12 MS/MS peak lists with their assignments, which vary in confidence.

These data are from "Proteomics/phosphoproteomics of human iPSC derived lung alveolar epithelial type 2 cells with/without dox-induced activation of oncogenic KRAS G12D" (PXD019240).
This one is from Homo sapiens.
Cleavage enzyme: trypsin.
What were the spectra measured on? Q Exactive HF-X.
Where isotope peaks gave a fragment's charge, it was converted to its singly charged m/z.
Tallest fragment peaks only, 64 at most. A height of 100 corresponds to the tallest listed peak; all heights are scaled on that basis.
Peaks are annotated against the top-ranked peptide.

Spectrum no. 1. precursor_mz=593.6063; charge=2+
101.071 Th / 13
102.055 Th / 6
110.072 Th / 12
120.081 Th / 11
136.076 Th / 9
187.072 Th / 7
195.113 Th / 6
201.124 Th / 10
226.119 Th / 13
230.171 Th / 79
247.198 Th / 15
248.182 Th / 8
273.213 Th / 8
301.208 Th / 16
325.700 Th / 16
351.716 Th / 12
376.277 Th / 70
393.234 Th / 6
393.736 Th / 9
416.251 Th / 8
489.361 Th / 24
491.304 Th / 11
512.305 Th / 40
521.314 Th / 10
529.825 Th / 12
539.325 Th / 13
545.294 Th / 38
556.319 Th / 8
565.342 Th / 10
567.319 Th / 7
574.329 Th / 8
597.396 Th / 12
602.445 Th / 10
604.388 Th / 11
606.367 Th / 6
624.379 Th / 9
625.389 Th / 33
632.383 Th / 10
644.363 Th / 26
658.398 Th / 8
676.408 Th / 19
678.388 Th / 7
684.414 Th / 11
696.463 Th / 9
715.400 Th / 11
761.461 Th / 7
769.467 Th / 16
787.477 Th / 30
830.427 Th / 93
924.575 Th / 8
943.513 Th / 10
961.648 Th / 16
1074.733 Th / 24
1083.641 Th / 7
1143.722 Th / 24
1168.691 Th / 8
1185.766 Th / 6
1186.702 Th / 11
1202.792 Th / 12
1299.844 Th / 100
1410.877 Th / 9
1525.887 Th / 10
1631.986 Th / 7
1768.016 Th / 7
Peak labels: no assignments
Best match: unassigned

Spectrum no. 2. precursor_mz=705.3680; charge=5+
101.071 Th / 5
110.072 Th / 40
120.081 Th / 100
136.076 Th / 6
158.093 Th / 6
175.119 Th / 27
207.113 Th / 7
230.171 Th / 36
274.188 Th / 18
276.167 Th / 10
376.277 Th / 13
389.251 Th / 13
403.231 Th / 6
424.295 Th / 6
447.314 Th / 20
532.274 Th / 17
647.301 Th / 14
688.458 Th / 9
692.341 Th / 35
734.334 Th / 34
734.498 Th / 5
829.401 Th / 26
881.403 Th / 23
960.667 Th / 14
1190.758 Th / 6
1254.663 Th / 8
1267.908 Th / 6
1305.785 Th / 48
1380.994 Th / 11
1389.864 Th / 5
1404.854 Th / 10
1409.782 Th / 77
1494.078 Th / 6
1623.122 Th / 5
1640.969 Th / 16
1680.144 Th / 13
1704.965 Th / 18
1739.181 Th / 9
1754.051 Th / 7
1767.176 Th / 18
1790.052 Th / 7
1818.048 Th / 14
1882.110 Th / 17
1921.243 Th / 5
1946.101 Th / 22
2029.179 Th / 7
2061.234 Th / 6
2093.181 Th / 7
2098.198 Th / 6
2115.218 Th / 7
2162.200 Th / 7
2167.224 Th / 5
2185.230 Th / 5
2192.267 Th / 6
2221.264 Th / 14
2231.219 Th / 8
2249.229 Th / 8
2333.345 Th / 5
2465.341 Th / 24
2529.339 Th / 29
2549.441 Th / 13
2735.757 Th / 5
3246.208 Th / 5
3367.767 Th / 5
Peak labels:
101.071: imm(Q)
110.072: imm(H)
120.081: imm(F)
158.093: y1-NH3+
175.119: y1+
230.171: whole tag
274.188: y2+
403.231: y3+
532.274: y4+
647.301: y5+
734.334: y6+
881.403: y7+
1389.864: b8-CH4SO+
1640.969: b10-CH4SO+
1704.965: b10+
1754.051: b11-CH4SO+
1790.052: a11+
1818.048: b11+
1882.110: b12-CH4SO+
1946.101: b12+
2029.179: b13-CH4SO+
2093.181: b13+
2162.200: b14-H2O+
2249.229: b15-H2O+
2465.341: b17-CH4SO+
2529.339: b17+
Best match: (+229.16)-QM(+15.99)VEILHK(+229.16)HNIQFSSFDIFSDEEVR - 0.99
Calculated mass: 3521.8019 Da | Error: +0.5 ppm | Matched intensity: 52%

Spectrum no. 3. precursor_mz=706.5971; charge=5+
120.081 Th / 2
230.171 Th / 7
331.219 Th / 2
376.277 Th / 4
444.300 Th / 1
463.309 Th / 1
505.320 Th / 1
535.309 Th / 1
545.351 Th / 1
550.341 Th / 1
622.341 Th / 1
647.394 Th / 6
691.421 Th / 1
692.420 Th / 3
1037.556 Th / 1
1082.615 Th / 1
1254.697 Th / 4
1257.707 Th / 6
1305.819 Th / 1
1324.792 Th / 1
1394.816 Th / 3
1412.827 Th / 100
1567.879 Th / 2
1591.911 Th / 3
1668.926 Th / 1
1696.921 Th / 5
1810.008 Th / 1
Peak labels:
120.081: imm(F)
230.171: whole tag
331.219: b1+
376.277: y1+
444.300: b2+
463.309: y2+
545.351: b3+
550.341: y3+
647.394: y4+
692.420: b4+
1037.556: y15-NH3++
1305.819: y8+
1324.792: b8+
1567.879: b10+
1591.911: y11+
1668.926: a11+
1696.921: b11+
1810.008: b12+
Best match: (+229.16)-TITFTSSK(+229.16)NEELQGNDSK(+229.16)ITPSSK(+229.16) - 0.99
Calculated mass: 3527.9494 Da | Error: -0.1 ppm | Matched intensity: 27%

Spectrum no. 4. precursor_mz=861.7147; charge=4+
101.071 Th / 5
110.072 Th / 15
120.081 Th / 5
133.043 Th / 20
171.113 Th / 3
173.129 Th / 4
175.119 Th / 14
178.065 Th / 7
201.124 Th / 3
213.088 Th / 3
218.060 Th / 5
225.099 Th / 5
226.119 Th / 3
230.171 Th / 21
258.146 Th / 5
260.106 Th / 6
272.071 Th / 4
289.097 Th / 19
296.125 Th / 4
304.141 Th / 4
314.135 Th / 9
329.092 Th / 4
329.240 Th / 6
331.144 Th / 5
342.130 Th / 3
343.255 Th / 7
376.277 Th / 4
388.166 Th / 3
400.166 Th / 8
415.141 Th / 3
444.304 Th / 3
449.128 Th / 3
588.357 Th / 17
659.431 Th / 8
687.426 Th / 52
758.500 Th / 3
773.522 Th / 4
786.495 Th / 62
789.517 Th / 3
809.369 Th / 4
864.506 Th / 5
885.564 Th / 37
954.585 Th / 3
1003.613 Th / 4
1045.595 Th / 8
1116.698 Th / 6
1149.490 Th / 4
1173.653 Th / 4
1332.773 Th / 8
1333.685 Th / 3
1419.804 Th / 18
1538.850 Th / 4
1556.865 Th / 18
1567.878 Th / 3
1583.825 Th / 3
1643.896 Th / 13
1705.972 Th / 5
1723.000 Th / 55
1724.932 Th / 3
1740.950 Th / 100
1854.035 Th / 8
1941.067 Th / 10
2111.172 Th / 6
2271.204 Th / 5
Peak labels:
101.071: imm(Q)
110.072: imm(H)
133.043: imm(C(cam))
171.113: int(GL)
173.129: int(LS-CO)
175.119: y1+
201.124: int(LS)
218.060: int(C(+57.02)G)
225.099: int(SH)
230.171: whole tag
258.146: int(GLS)
260.106: int(VC(+57.02))
289.097: int(C(+57.02)Q)
331.144: int(C(+57.02)GL)
343.255: b1+
388.166: int(VC(+57.02)Q)
444.304: b2+
449.128: int(C(+57.02)QC(+57.02))
588.357: b4+
659.431: a5+
687.426: b5+
758.500: a6+
773.522: y4+
786.495: b6+
885.564: b7+
1003.613: y6+
1045.595: b8+
1116.698: y7+
1173.653: b9+
1332.773: y9+
1333.685: b10+
1419.804: y10+
1538.850: y11-H2O+
1556.865: y11+
1643.896: y12+
1740.950: y13+
1854.035: y14+
1941.067: y15+
2111.172: y17+
2271.204: y18+
Best match: (+229.16)-ITSGVVVC(+57.02)QC(+57.02)GLSIPSHSSELTEQK(+229.16)LR - 0.99
Calculated mass: 3442.8318 Da | Error: -0.6 ppm | Matched intensity: 78%

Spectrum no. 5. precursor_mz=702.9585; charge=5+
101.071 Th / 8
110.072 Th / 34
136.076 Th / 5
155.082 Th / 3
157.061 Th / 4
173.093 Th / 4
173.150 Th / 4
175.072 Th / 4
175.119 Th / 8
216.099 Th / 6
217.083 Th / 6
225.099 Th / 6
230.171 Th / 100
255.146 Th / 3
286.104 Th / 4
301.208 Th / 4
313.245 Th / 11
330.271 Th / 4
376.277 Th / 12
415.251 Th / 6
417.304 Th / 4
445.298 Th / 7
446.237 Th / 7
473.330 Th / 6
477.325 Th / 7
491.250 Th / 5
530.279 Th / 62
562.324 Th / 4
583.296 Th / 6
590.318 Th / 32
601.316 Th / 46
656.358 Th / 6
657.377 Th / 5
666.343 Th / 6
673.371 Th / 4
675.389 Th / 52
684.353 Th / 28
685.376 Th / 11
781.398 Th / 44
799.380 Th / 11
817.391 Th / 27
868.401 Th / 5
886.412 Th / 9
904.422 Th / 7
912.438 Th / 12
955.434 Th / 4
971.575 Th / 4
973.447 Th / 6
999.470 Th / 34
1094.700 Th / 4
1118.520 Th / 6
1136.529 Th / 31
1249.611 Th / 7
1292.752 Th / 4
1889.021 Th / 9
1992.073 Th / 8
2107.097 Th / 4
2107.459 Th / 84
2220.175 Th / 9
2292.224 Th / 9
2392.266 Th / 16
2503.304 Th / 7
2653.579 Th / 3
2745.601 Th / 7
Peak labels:
101.071: imm(Q)
110.072: imm(H)
155.082: int(AT-H2O)
157.061: int(SS-H2O)
173.093: int(AT)
175.072: int(SS)
175.119: y1+
216.099: int(SQ)
217.083: int(TD)
225.099: int(HS)
230.171: whole tag
255.146: y2-NH3+
301.208: b1+
415.251: b3+
446.237: y4+
530.279: b4+
583.296: y5+
601.316: b5+
781.398: y7+
799.380: b7-H2O+
817.391: b7+
886.412: b8-H2O+
904.422: b8+
912.438: y8+
973.447: b9-H2O+
999.470: y9+
1118.520: y10-H2O+
1136.529: y10+
1249.611: y11+
1992.073: y16+
2107.097: y17+
2220.175: y18+
2392.266: y20+
2503.304: y21-NH3+
Best match: (+229.16)-AGGDATDSSQTALDNK(+229.16)ASLLHSMPTHSSPR - 0.99
Calculated mass: 3509.7575 Da | Error: -0.4 ppm | Matched intensity: 61%

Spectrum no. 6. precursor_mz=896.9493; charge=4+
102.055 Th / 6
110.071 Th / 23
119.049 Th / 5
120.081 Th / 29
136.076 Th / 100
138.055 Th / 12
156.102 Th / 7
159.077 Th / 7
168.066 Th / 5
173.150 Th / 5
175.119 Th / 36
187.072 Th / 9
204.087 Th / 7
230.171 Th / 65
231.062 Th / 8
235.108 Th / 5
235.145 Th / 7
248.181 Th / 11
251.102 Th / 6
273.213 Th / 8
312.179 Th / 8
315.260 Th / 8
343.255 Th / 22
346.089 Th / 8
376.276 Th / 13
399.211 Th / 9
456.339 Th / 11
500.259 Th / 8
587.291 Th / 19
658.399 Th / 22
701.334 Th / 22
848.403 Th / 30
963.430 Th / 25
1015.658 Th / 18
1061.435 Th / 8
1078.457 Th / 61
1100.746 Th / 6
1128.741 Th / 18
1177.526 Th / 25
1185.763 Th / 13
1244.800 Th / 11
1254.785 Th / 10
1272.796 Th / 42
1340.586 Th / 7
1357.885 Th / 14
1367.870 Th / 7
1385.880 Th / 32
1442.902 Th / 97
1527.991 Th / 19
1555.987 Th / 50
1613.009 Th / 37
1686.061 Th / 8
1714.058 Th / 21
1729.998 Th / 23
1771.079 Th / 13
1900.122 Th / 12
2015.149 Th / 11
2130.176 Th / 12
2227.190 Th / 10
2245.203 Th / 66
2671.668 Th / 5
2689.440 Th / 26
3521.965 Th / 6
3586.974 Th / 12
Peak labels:
102.055: imm(E)
110.071: imm(H)
120.081: imm(F)
136.076: imm(Y)
159.077: int(GT)
175.119: y1+
187.072: int(GE)
230.171: whole tag
231.062: int(DD)
312.179: y2+
315.260: a1+
343.255: b1+
346.089: int(DDD)
399.211: y3+
456.339: b2+
500.259: y4+
587.291: y5+
658.399: b4+
701.334: y6+
848.403: y7+
963.430: y8+
1015.658: b5+
1061.435: y9-NH3+
1078.457: y9+
1100.746: a6+
1128.741: b6+
1177.526: y10+
1185.763: b7+
1244.800: a8+
1254.785: b8-H2O+
1272.796: b8+
1340.586: y11+
1357.885: a9+
1367.870: b9-H2O+
1385.880: b9+
1442.902: b10+
1527.991: a11+
1555.987: b11+
1613.009: b12+
1686.061: a13+
1714.058: b13+
1771.079: b14+
1900.122: b15+
2015.149: b16+
2130.176: b17+
2227.190: b18-H2O+
2245.203: b18+
Best match: (+229.16)-LISDK(+229.16)IGSLGLGTGEDDDYVDDFNSTSHR - 0.99
Calculated mass: 3583.7684 Da | Error: -0.1 ppm | Matched intensity: 87%

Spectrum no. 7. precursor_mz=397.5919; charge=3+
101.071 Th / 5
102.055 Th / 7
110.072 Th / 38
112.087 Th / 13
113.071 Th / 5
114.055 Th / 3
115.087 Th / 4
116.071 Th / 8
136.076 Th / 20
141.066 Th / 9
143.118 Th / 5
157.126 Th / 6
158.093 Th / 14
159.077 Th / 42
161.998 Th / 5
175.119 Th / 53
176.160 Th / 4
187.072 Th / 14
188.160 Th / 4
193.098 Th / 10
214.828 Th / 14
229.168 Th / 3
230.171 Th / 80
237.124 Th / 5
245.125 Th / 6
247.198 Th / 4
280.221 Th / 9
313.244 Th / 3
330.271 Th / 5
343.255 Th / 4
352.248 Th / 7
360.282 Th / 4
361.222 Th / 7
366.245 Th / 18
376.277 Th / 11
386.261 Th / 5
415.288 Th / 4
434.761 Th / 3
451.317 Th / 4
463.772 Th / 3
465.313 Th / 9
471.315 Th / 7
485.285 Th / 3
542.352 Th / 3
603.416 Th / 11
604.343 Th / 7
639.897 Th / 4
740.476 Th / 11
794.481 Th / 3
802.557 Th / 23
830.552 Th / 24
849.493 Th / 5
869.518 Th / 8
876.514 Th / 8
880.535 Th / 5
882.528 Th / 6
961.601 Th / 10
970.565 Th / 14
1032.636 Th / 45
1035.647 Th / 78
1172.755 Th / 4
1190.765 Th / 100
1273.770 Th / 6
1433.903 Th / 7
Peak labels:
112.087: imm(R-NH3)
158.093: y1-NH3+
175.119: y1+
230.171: whole tag
245.125: y2-NH3+
361.222: y3+
366.245: b3++
465.313: b5++
604.343: y6+
802.557: a4+
830.552: b4+
1190.765: precursor+
Best match: (+229.16)-K(+229.16)GSVVSR - 0.80

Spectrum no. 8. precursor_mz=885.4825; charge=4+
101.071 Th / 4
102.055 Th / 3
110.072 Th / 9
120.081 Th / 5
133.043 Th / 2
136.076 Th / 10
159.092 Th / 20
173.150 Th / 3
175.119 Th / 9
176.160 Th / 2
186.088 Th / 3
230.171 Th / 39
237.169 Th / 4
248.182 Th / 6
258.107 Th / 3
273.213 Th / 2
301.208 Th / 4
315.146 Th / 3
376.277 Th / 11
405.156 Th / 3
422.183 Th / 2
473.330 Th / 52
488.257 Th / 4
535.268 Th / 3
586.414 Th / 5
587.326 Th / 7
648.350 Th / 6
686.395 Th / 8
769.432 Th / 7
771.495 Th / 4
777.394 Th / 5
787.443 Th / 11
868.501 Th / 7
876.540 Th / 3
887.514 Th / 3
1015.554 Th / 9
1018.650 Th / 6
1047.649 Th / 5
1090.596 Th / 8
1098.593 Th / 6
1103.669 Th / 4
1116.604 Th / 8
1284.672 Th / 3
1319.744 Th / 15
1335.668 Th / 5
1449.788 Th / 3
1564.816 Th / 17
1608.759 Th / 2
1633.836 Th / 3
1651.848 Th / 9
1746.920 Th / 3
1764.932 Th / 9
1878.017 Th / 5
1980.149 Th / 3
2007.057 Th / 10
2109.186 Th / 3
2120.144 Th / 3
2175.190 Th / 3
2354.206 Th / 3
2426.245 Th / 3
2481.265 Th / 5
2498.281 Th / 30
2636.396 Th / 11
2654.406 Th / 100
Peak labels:
101.071: imm(Q)
102.055: imm(E)
133.043: imm(C(cam))
136.076: imm(Y)
159.092: imm(W)
230.171: whole tag
237.169: y2++
376.277: y1+
473.330: y2+
488.257: b2+
586.414: y3+
587.326: b3+
686.395: b4+
769.432: b5-H2O+
771.495: y5+
787.443: b5+
868.501: b6-H2O+
1015.554: b7+
1047.649: y7+
1098.593: b8-H2O+
1116.604: b8+
1284.672: b9-H2O+
1980.149: y14+
2109.186: y15+
2636.396: y19-NH3+
Best match: (+229.16)-EEVVTVETWQEGSLK(+229.16)ASC(+57.02)LYGQLPK(+229.16) - 0.99
Calculated mass: 3537.8998 Da | Error: +0.3 ppm | Matched intensity: 43%

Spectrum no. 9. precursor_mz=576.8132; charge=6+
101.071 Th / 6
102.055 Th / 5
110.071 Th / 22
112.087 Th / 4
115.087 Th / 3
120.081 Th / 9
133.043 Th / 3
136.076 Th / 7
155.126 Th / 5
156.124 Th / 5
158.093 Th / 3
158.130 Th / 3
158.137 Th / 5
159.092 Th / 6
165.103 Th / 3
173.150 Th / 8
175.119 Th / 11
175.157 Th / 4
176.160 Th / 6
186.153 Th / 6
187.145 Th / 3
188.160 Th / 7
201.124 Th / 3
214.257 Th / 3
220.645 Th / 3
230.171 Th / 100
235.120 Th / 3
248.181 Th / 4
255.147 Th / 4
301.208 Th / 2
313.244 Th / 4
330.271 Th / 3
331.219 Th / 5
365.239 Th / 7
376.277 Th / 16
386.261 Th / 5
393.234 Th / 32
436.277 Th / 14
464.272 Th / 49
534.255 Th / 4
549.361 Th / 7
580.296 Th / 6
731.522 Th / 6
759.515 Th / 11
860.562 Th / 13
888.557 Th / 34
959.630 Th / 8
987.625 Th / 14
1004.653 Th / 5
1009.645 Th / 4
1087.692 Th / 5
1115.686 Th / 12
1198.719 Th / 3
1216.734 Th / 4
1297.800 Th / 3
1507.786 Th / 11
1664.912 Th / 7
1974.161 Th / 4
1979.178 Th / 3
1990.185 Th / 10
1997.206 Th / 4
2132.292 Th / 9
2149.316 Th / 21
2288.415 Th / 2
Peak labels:
101.071: imm(Q)
102.055: imm(E)
110.071: imm(H)
112.087: imm(R-NH3)
133.043: imm(C(cam))
136.076: imm(Y)
158.093: y1-NH3+
175.119: y1+
230.171: whole tag
331.219: b1+
580.296: y5+
731.522: a3+
759.515: b3+
860.562: a4+
888.557: b4+
959.630: a5+
987.625: b5+
1087.692: a6+
1115.686: b6+
1198.719: b7-H2O+
1216.734: b7+
Best match: (+229.16)-TAK(+229.16)EVQTIEVYK(+229.16)HEEC(+57.02)SRPHNGR - 0.90
Calculated mass: 3454.8348 Da | Error: +0.2 ppm | Matched intensity: 47%

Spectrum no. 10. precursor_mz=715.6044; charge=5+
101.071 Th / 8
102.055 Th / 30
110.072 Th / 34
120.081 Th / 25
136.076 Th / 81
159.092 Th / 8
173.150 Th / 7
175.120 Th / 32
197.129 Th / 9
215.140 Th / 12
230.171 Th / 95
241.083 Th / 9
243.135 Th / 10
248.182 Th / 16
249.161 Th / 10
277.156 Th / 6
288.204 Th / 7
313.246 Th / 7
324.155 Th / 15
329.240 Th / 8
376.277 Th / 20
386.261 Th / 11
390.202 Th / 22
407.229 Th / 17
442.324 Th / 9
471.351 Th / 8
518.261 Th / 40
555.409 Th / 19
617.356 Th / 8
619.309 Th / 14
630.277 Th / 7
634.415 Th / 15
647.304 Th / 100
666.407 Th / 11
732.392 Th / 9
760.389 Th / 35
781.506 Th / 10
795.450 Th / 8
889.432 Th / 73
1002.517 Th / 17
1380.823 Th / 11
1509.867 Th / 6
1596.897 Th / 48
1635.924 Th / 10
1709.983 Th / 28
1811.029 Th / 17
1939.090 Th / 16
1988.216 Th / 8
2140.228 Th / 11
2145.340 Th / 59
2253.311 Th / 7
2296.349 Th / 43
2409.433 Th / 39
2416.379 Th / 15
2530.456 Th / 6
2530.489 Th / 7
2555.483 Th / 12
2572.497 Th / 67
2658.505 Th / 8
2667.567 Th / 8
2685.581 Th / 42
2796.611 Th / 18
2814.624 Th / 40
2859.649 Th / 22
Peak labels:
101.071: imm(Q)
102.055: imm(E)
110.072: imm(H)
136.076: imm(Y)
175.120: y1+
197.129: int(TI-H2O)
215.140: int(TI)
230.171: whole tag
243.135: int(EI)
249.161: int(IY-CO)
277.156: int(IY)
288.204: y2+
390.202: b1+
471.351: int(LK(+229.16))
518.261: b2+
619.309: a3+
630.277: b3-NH3+
634.415: int(YLK(+229.16))
647.304: b3+
666.407: y5+
732.392: a4+
760.389: b4+
795.450: y6+
889.432: b5+
1002.517: b6+
1380.823: y9+
1509.867: y10+
1596.897: y11+
1635.924: b9+
1709.983: y12+
1811.029: y13+
1939.090: y14+
2296.349: y15+
2409.433: y16+
2555.483: y17-NH3+
2572.497: y17+
2667.567: y18-H2O+
2685.581: y18+
2796.611: y19-H2O+
2814.624: y19+
Best match: (+229.16)-C(+57.02)QEIEIYLK(+229.16)QTISEK(+229.16)EVELQHIR - 0.99
Calculated mass: 3572.9845 Da | Error: +0.3 ppm | Matched intensity: 77%

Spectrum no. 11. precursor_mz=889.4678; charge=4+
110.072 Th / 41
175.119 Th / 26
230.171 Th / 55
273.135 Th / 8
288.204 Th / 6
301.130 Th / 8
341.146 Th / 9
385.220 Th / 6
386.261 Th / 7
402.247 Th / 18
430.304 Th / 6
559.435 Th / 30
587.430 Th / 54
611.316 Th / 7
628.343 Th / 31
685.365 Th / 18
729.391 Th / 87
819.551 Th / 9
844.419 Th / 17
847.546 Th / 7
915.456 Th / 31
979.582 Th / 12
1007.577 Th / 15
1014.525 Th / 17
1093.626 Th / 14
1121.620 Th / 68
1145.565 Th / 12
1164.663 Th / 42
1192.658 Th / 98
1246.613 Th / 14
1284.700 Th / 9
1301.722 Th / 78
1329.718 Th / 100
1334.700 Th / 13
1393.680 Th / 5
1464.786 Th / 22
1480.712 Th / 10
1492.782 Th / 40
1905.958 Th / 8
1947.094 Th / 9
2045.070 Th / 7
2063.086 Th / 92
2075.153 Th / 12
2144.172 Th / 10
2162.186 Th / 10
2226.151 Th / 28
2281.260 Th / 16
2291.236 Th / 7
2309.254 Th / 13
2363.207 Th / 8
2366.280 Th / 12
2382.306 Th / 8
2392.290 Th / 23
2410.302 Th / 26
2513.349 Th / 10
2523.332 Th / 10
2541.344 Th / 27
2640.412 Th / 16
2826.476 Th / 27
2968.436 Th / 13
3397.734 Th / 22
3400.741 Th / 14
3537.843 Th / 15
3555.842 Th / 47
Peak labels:
110.072: imm(H)
175.119: y1+
230.171: whole tag
273.135: int(HY-CO)
288.204: y2+
301.130: int(HY)
341.146: int(PEN)
385.220: y3-NH3+
402.247: y3+
559.435: a1+
587.430: b1+
611.316: y5-NH3+
628.343: y5+
729.391: y6+
819.551: a3+
844.419: y7+
847.546: b3+
915.456: y8+
979.582: a4+
1007.577: b4+
1014.525: y9+
1093.626: a5+
1121.620: b5+
1145.565: y10+
1164.663: a6+
1192.658: b6+
1246.613: y11+
1301.722: a7+
1329.718: b7+
1393.680: y12+
1464.786: a8+
1480.712: y13+
1492.782: b8+
1947.094: b10+
2045.070: y16-H2O+
2063.086: y16+
2075.153: b11+
2144.172: b12-H2O+
2162.186: b12+
2226.151: y17+
2281.260: a13+
2291.236: b13-H2O+
2309.254: b13+
2363.207: y18+
2382.306: a14+
2392.290: b14-H2O+
2410.302: b14+
2513.349: a15+
2523.332: b15-H2O+
2541.344: b15+
2640.412: b16+
2826.476: b18+
2968.436: y23+
Best match: (+229.16)-K(+229.16)PYC(+57.02)NAHYPK(+229.16)QSFTMVADTPENLR - 0.99
Calculated mass: 3553.8419 Da | Error: +0.1 ppm | Matched intensity: 89%

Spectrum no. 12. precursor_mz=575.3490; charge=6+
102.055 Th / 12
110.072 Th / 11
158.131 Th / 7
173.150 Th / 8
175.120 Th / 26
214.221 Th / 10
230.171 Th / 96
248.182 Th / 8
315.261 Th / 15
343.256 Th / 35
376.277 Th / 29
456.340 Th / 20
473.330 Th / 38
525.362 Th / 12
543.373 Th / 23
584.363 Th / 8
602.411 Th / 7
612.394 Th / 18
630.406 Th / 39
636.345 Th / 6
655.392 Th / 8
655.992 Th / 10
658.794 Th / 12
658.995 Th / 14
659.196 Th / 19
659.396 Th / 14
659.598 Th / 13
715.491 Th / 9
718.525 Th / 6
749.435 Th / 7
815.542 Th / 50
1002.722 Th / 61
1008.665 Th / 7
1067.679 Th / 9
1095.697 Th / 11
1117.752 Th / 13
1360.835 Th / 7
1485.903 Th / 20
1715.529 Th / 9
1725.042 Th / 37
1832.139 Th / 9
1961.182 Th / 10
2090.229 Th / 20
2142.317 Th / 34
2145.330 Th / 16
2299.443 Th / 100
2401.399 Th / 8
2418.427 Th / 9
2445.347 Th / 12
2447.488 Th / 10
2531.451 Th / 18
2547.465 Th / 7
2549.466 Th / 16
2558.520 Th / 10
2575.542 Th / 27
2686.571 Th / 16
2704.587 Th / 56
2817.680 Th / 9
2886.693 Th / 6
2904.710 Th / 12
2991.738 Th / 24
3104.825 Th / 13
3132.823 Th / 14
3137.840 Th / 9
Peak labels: no assignments
Best match: unknown